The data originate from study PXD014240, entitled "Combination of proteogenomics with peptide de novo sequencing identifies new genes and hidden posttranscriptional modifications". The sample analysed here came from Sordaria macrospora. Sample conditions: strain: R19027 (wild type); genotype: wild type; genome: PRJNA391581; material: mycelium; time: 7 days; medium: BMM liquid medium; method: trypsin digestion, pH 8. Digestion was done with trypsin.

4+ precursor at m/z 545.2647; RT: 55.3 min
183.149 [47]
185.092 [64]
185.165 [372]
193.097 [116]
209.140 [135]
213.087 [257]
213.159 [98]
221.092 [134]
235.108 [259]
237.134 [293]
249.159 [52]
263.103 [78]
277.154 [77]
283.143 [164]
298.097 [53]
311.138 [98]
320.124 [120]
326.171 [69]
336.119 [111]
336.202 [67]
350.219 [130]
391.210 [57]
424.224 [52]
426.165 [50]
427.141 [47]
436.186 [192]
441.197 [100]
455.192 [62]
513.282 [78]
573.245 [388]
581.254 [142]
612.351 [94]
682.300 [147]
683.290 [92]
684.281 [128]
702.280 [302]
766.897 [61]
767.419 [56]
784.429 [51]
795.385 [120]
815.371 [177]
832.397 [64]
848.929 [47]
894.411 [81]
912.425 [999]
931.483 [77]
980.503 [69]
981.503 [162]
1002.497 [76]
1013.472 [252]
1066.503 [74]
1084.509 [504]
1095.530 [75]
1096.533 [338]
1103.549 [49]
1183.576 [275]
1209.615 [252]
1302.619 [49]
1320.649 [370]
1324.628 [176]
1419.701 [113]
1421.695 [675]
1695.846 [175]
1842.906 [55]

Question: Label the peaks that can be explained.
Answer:
ion	m/z
y3	436.186
y4	573.245
y5	702.280
y6	815.371
y7	912.425
y8	1013.472
y9	1084.509
y10	1183.576
y12	1419.701
y13(2+)	766.897
y14	1695.846
y15	1842.906
b2	221.092
b3	336.119
y5-H2O	684.281
y7-H2O	894.411
y9-H2O	1066.503
y11-H2O	1302.619
a2	193.097
int. LV-CO	185.165
int. VH-CO	209.140
int. LV	213.159
int. DF-CO	235.108
int. VH	237.134
int. YL-CO	249.159
int. DF	263.103
int. YL	277.154
int. FY-CO	283.143
int. HC[Carbamidomethyl]	298.097
int. FY	311.138
int. GDF	320.124
int. VHV	336.202
int. LVH	350.219
int. FYL	424.224
int. DFY	426.165
int. EHC[Carbamidomethyl]	427.141
int. YLVH	513.282

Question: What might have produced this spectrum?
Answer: YGDFYLVHVATPLEHC[Carbamidomethyl]EK (high)

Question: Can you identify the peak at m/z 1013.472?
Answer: The peak at m/z 1013.472 is y8: the last 8 residues (TPLEHCEK), charge 1+.